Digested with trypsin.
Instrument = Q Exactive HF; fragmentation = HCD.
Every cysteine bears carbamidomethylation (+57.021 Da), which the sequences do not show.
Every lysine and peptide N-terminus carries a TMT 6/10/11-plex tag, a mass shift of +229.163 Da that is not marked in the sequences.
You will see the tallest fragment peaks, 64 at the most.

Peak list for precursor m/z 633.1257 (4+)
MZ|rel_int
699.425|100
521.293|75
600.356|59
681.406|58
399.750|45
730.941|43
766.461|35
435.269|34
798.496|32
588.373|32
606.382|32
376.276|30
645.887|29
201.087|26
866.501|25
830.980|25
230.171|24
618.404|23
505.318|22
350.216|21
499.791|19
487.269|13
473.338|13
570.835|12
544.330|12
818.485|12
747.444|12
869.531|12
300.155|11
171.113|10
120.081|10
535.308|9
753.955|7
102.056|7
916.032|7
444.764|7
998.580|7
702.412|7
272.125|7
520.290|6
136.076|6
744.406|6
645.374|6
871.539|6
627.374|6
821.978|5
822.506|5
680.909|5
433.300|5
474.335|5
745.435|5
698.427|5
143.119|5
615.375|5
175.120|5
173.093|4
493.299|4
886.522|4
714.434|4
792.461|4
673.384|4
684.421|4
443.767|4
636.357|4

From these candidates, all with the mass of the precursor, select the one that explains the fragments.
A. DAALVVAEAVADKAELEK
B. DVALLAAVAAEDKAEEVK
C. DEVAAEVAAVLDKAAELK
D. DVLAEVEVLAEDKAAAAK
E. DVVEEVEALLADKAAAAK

It is A, DAALVVAEAVADKAELEK.

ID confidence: very high, 99%
Assigned peaks:
699.43  b5+
600.36  b4+
681.41  y8++
730.94  y9++
766.46  y10++
798.50  b6+
588.37  y6++
376.28  y1+
645.89  y7++
201.09  internal AE
866.50  y12++
830.98  y11++
230.17  tag ion
618.40  y3+
505.32  y2+
487.27  b3+
544.33  internal ADK
818.49  y5+
747.44  y4+
869.53  b7+
300.16  internal VAE
171.11  internal VA
102.06  imm E
916.03  y13++
998.58  b8+
272.13  internal AEA
821.98  y11-H2O++
143.12  internal VA-CO
173.09  internal AE-CO